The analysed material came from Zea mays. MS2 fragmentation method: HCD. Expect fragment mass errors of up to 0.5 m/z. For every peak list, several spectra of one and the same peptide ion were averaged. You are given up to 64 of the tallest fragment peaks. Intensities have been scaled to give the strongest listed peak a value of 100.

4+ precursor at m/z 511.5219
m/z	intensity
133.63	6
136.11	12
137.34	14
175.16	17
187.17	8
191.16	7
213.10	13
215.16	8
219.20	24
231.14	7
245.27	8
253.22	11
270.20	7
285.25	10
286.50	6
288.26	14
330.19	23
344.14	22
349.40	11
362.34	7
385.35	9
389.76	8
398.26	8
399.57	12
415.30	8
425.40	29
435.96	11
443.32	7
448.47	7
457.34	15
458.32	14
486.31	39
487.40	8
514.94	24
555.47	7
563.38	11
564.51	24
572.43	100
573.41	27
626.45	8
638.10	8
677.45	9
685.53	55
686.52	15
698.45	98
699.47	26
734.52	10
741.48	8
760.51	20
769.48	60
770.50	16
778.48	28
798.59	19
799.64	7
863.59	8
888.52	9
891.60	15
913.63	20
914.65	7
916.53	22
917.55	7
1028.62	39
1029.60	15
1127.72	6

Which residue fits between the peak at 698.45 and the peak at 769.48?
Spacing 71.03 -> alanine (A), residue mass 71.04.

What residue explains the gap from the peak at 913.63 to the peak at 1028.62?
That is a gap of 114.99, so it matches aspartate (D) (residue mass 115.03).

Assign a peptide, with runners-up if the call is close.
IRESPDAFVDDLIFHLR
Confidence: very strong

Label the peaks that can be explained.
175.16: y1
288.26: y2
425.40: y3
572.43: y4
685.53: y5
798.59: y6
913.63: y7
457.34: y7(2+)
1028.62: y8
514.94: y8(2+)
1127.72: y9
564.51: y9(2+)
486.31: b4
698.45: b6
769.48: b7
385.35: b7(2+)
916.53: b8
253.22: b2-NH3
741.48: a7
487.40: b4 13C
573.41: y4 13C
686.52: y5 13C
699.47: b6 13C
770.50: b7 13C
799.64: y6 13C
914.65: y7 13C
917.55: b8 13C
1029.60: y8 13C

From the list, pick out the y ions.
y1, y2, y3, y4, y5, y6, y7, y8 and y9.